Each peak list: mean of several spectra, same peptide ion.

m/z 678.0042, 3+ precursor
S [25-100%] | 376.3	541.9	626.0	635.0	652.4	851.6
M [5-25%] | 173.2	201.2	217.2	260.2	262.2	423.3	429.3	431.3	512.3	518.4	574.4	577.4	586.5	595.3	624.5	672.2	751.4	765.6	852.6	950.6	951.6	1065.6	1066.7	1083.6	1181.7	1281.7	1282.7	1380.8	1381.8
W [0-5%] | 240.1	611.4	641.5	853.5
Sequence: RDNHEVTDDVSIVEYLK
Reliability: confident
Explained intensity: 80% | Cleavages seen: 9 of 16
Identified fragments: y2+ (260.2); b4++ (262.2); b6++ (376.3); y3+ (423.3); b9++ (541.9); y16+++ or b11-H2O++ (626.0); b11++ (635.0); y11++ (641.5); b5+ (652.4); prec-H2O+++ (672.2); b6+ (751.4); y7+ (851.6); y7+ iso1 (852.6); y8+ (950.6); y8+ iso1 (951.6); y9+ (1065.6); y9+ iso1 (1066.7); b10+ (1181.7); y11+ (1281.7); y11+ iso1 (1282.7); y12+ (1380.8)

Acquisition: The sample was taken from Zea mays. Peptides were fragmented with HCD. Fragments were measured at unit resolution, so match them within 0.5 m/z.